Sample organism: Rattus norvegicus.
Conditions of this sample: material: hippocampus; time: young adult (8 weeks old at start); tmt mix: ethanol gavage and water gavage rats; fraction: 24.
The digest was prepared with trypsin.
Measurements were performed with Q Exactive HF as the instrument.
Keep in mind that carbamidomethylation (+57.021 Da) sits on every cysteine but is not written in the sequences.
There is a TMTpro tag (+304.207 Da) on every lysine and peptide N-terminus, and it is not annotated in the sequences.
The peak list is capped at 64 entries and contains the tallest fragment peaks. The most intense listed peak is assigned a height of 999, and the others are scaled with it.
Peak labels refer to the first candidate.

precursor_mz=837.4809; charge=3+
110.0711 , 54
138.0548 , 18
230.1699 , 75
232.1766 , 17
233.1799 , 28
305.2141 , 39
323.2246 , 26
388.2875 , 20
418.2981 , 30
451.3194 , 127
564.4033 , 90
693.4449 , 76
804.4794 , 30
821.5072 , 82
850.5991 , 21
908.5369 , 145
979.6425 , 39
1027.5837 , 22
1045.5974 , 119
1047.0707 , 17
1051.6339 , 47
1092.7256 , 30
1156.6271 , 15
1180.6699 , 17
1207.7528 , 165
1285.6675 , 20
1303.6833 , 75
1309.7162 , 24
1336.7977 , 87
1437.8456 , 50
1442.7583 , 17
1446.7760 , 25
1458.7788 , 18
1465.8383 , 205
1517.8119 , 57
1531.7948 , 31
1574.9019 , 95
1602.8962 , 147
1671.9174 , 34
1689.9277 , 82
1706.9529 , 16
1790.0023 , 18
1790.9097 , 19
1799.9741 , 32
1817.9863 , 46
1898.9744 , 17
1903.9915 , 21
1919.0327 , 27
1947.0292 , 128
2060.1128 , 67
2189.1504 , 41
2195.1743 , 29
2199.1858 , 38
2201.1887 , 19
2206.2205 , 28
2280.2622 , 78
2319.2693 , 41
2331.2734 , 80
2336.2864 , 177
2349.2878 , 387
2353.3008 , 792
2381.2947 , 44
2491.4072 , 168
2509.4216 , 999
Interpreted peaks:
* 1465.84 = b7
* 1207.75 = b5
* 1602.90 = b8
* 908.54 = y5
* 1947.03 = b11
* 451.32 = y1
* 1045.60 = y6
* 1574.90 = a8
* 564.40 = y2
* 1336.80 = b6
* 1689.93 = b9
* 821.51 = y4
* 693.44 = y3
* 1303.68 = y8
* 2060.11 = b12
* 110.07 = imm(H)
* 1437.85 = a7
* 1817.99 = b10
* 979.64 = b3
* 305.21 = intact tag
* 1671.92 = b9-H2O
* 1799.97 = b10-H2O
* 1531.79 = y10
* 804.48 = y4-NH3
* 1092.73 = b4
* 418.30 = b1
* 1919.03 = a11
* 1027.58 = y6-H2O
* 850.60 = b2
* 1285.67 = y8-H2O
* 1790.00 = a10
* 1047.07 = y12^2+
* 1156.63 = y7-H2O
Candidates: {"LKELDEEHSQELK": "confident"}
Modifications: only the fixed ones | Chemical formula: C92[13C]21H187N21[15N]6O35 | Theoretical neutral mass: 2509.4210 Da | Precursor error: -0.0 ppm | Intensity explained: 40% | Bond coverage: 12 of 12 | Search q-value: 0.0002 | Taxon: Rattus norvegicus | Order not fixed by the main ion series: none